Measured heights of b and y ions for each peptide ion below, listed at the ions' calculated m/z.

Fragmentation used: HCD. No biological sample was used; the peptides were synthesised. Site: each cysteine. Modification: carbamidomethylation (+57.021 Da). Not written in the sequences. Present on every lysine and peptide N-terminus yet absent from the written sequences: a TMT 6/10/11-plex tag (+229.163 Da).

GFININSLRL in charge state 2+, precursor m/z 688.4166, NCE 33
1) [287.1917,28.00%] "b1"
2) [288.2030,10.00%] "y2"
3) [434.2601,39.99%] "b2"
4) [547.3442,38.99%] "b3"
5) [622.8693,100.00%] "b9^2"
6) [661.3871,54.00%] "b4"
7) [715.4461,12.00%] "y6"
8) [774.4711,37.01%] "b5"
9) [829.4890,31.01%] "y7"
10) [888.5141,27.00%] "b6"
11) [942.5731,16.00%] "y8"
12) [975.5461,25.00%] "b7"
13) [1088.6301,12.00%] "b8"
14) [1089.6415,27.00%] "y9"

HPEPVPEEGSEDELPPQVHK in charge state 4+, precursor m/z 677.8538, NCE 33
1) [257.1710,4.00%] "y2^2"
2) [297.1659,12.00%] "b3^2"
3) [345.6923,43.99%] "b4^2"
4) [367.2291,52.98%] "b1"
5) [370.7345,1.00%] "y4^2"
6) [376.2757,13.00%] "y1"
7) [395.2265,16.00%] "b5^2"
8) [419.2608,11.00%] "y5^2"
9) [443.7528,1.00%] "b6^2"
10) [464.2819,2.00%] "b2"
11) [467.7872,100.00%] "y6^2"
12) [508.2741,3.00%] "b7^2"
13) [513.3347,22.00%] "y2"
14) [524.3292,6.00%] "y7^2"
15) [572.7955,2.00%] "b8^2"
16) [588.8505,2.00%] "y8^2"
17) [593.3245,38.99%] "b3"
18) [612.4031,10.00%] "y3"
19) [640.6564,25.00%] "y15^3"
20) [646.3640,8.00%] "y9^2"
21) [690.3773,4.00%] "b4"
22) [710.8853,3.00%] "y10^2"
23) [740.4617,2.00%] "y4"
24) [754.4013,3.00%] "y11^2"
25) [766.8569,2.00%] "b12^2"
26) [782.9120,8.00%] "y12^2"
27) [789.4457,52.00%] "b5"
28) [831.3782,3.00%] "b13^2"
29) [837.5144,16.00%] "y5"
30) [847.4333,5.00%] "y13^2"
31) [911.9547,3.00%] "y14^2"
32) [934.5671,46.00%] "y6"
33) [960.4810,16.00%] "y15^2"
34) [1015.5410,1.00%] "b7"
35) [1047.6512,2.00%] "y7"
36) [1144.5836,2.00%] "b8"
37) [1176.6938,1.00%] "y8"
38) [1291.7208,1.00%] "y9"

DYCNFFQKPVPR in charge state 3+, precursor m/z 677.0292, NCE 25
1) [175.1190,18.01%] "y1"
2) [272.1717,15.00%] "y2"
3) [345.1971,23.00%] "b1"
4) [413.2790,10.00%] "y5^2"
5) [468.2929,37.99%] "y4"
6) [477.3083,10.00%] "y6^2"
7) [508.2605,8.00%] "b2"
8) [550.8425,11.00%] "y7^2"
9) [624.3767,16.00%] "y8^2"
10) [761.4135,10.00%] "y10^2"
11) [781.3973,100.00%] "b8^2"
12) [825.5508,10.00%] "y5"
13) [842.9452,50.98%] "y11^2"
14) [879.4579,73.00%] "b10^2"
15) [927.9843,11.00%] "b11^2"
16) [929.4025,18.01%] "b5"
17) [953.6094,10.00%] "y6"
18) [1076.4708,7.00%] "b6"
19) [1100.6777,6.00%] "y7"
20) [1204.5294,7.00%] "b7"

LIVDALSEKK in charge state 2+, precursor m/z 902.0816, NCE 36
1) [343.2543,100.00%] "b1"
2) [376.2757,32.01%] "y1"
3) [456.3383,77.00%] "b2"
4) [531.8498,4.00%] "y5^2"
5) [555.4067,31.01%] "b3"
6) [567.3683,52.00%] "y6^2"
7) [624.8818,5.00%] "y7^2"
8) [670.4337,93.99%] "b4"
9) [674.4160,7.00%] "y8^2"
10) [714.4473,11.00%] "b9^2"
11) [730.9581,13.00%] "y9^2"
12) [733.5336,34.01%] "y2"
13) [741.4708,33.01%] "b5"
14) [854.5549,26.00%] "b6"
15) [862.5762,18.01%] "y3"
16) [941.5869,8.00%] "b7"
17) [949.6083,46.00%] "y4"
18) [1062.6923,23.00%] "y5"
19) [1070.6295,11.00%] "b8"
20) [1133.7294,81.01%] "y6"
21) [1248.7563,47.00%] "y7"
22) [1347.8248,56.98%] "y8"
23) [1427.8873,8.00%] "b9"
24) [1460.9088,38.99%] "y9"

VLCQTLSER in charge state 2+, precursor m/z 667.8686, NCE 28
1) [175.1190,89.01%] "y1"
2) [304.1616,8.00%] "y2"
3) [329.2386,100.00%] "b1"
4) [391.1936,11.00%] "y3"
5) [442.3227,36.01%] "b2"
6) [504.2776,7.00%] "y4"
7) [602.3533,18.01%] "b3"
8) [605.3253,11.00%] "y5"
9) [730.4119,20.00%] "b4"
10) [733.3839,12.00%] "y6"
11) [831.4596,36.01%] "b5"
12) [893.4146,31.01%] "y7"
13) [944.5436,33.01%] "b6"
14) [1006.4986,87.01%] "y8"
15) [1031.5757,18.01%] "b7"
16) [1160.6183,40.99%] "b8"

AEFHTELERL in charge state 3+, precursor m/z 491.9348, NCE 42
1) [132.1019,1.00%] "y1"
2) [288.2030,9.00%] "y2"
3) [301.2073,22.00%] "b1"
4) [357.6923,7.00%] "b4^2"
5) [408.2161,5.00%] "b5^2"
6) [417.2456,16.00%] "y3"
7) [430.2499,100.00%] "b2"
8) [449.2431,2.00%] "y7^2"
9) [472.7374,2.00%] "b6^2"
10) [529.2794,2.00%] "b7^2"
11) [530.3297,11.00%] "y4"
12) [577.3184,40.99%] "b3"
13) [659.3723,9.00%] "y5"
14) [714.3773,1.00%] "b4"
15) [760.4199,14.00%] "y6"
16) [897.4789,1.00%] "y7"

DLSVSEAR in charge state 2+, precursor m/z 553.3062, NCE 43
1) [175.1190,64.99%] "y1"
2) [246.1561,100.00%] "y2"
3) [345.1971,52.00%] "b1"
4) [375.1987,3.00%] "y3"
5) [458.2812,23.00%] "b2"
6) [462.2307,8.00%] "y4"
7) [545.3132,62.99%] "b3"
8) [561.2991,6.00%] "y5"
9) [644.3817,25.00%] "b4"
10) [648.3311,11.00%] "y6"
11) [731.4137,24.00%] "b5"
12) [761.4152,56.01%] "y7"
13) [860.4563,16.00%] "b6"

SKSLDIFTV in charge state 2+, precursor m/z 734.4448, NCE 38
1) [219.1339,5.00%] "y2"
2) [437.7917,3.00%] "b4^2"
3) [495.3052,100.00%] "b5^2"
4) [551.8472,23.00%] "b6^2"
5) [625.3815,16.00%] "b7^2"
6) [675.9053,4.00%] "b8^2"
7) [989.6031,7.00%] "b5"
8) [1102.6873,2.00%] "b6"